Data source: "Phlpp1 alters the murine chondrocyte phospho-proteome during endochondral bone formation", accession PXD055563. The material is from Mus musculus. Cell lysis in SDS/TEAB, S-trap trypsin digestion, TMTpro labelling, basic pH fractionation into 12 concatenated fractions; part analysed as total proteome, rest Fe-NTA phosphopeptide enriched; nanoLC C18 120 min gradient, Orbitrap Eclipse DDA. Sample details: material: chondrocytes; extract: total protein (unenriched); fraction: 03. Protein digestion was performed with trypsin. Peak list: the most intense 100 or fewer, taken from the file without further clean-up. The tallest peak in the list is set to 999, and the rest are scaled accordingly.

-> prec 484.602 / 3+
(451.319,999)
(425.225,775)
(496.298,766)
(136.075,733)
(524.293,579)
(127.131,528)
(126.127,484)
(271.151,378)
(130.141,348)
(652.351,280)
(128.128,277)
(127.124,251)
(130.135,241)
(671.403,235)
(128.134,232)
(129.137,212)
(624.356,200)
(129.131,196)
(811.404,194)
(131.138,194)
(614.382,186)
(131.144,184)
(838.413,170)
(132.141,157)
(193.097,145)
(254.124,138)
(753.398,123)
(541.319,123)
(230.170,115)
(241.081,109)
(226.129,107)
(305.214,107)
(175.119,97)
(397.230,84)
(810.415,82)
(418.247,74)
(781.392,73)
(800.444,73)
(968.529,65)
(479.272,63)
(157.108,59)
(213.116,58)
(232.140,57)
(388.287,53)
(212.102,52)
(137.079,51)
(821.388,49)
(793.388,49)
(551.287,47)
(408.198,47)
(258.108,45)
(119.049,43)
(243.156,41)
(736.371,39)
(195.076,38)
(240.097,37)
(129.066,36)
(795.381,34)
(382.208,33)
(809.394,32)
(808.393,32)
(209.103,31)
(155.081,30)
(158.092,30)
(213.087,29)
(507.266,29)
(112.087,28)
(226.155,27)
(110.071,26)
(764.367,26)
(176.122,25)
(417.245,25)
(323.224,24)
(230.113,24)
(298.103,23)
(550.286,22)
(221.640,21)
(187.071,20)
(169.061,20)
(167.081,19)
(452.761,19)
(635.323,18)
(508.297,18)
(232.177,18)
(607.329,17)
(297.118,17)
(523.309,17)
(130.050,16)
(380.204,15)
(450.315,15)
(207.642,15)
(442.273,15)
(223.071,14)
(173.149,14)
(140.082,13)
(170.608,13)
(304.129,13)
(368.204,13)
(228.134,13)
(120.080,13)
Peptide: RNPGVQEGYK[TMTpro], 0.99
Modifications: a TMTpro tag on K10
Formula: C57[13C]7H103N17[15N]2O19
Monoisotopic mass: 1450.7853 Da
Matched intensity: 82%
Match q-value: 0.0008
Protein match: Bifunctional phosphoribosylaminoimidazole carboxylase/phosphoribosylaminoimidazole succinocarboxamide synthetase (Paics, Q9DCL9)
Position in protein: 111-120
Protein's organism: Mus musculus
Observed mass: 1450.784 Da
Interpreted peaks: 112.087 (imm. R-NH3), 126.127 (tag reporter), 127.124 (tag reporter), 127.131 (tag reporter), 128.128 (tag reporter), 128.134 (tag reporter), 129.131 (tag reporter), 129.137 (tag reporter), 130.135 (tag reporter), 130.141 (tag reporter), 131.138 (tag reporter), 131.144 (tag reporter), 132.141 (tag reporter), 136.075 (imm. Y), 137.079 (imm. Y isotope), 155.081 (int(PG)), 169.061 (int(EG-H2O)), 187.071 (int(EG)), 212.102 (int(NP)), 213.116 (b4++), 228.134 (int(VQ)), 230.113 (int(QE-CO)), 240.097 (int(QE-H2O)), 243.156 (a2), 254.124 (b2-NH3), 258.108 (int(QE)), 271.151 (b2), 305.214 (intact tag), 368.204 (b3), 382.208 (int(PGVQ)), 397.230 (a4), 408.198 (b4-NH3), 425.225 (b4), 451.319 (y1), 496.298 (a5), 507.266 (b5-NH3), 524.293 (b5), 614.382 (y2), 624.356 (a6), 635.323 (b6-NH3), 652.351 (b6), 671.403 (y3), 753.398 (a7), 764.367 (b7-NH3), 781.392 (b7), 800.444 (y4), 810.415 (a8), 821.388 (b8-NH3), 838.413 (b8)